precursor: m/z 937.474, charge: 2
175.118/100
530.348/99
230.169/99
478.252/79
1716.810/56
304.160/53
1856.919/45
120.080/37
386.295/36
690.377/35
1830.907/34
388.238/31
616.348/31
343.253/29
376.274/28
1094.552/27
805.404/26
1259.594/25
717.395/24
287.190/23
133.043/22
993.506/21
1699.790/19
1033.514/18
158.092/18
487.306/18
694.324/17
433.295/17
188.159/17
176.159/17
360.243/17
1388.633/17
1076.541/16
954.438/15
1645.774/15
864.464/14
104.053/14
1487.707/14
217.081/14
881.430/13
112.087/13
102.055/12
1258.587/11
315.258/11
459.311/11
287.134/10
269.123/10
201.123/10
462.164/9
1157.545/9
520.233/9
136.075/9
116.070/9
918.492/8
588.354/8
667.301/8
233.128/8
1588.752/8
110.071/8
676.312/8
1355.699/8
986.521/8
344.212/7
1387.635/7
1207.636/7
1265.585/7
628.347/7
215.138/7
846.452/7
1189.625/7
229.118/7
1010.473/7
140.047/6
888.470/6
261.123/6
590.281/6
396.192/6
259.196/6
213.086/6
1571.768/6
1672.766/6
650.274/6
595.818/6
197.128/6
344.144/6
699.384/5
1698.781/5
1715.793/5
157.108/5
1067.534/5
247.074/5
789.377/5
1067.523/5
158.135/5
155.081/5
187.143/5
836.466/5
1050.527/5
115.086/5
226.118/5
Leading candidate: [TMT6plex]-GTVETFETIFSEER
How sure: 0.99
Not ruled out: n/a
Mods: a TMT 6/10/11-plex tag on the N-terminus
Calculated monoisotopic mass: 1872.9308 Da
Matched intensity: 42%
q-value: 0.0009
Protein: tryptophan 2,3-dioxygenase (NEMVEDRAFT_v1g157887, A7RFF0)
Labelled peaks:
175.118 y1
304.160 y2
520.233 y4
667.301 y5
881.430 y7
1010.473 y8
1157.545 y9
1258.587 y10
1387.635 y11
694.324 y11++
287.190 b1
388.238 b2
487.306 b3
616.348 b4
717.395 b5
864.464 b6
993.506 b7
1094.552 b8
1207.636 b9
157.108 y1-H2O
158.092 y1-NH3
287.134 y2-NH3
650.274 y5-NH3
699.384 b5-H2O
846.452 b6-H2O
1076.541 b8-H2O
1189.625 b9-H2O
259.196 a1
360.243 a2
459.311 a3
588.354 a4
836.466 a6
102.055 immonium E
112.087 immonium R-NH3
120.080 immonium F
230.169 tag ion

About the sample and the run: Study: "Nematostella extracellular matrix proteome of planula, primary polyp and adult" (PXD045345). Derived from Nematostella vectensis. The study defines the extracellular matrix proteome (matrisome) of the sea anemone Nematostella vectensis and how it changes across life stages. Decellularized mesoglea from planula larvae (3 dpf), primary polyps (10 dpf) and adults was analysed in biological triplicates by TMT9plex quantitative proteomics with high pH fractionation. Sample conditions: material: decellularized mesoglea (extracellular matrix). Digest: trypsin. Acquisition instrument: Q Exactive.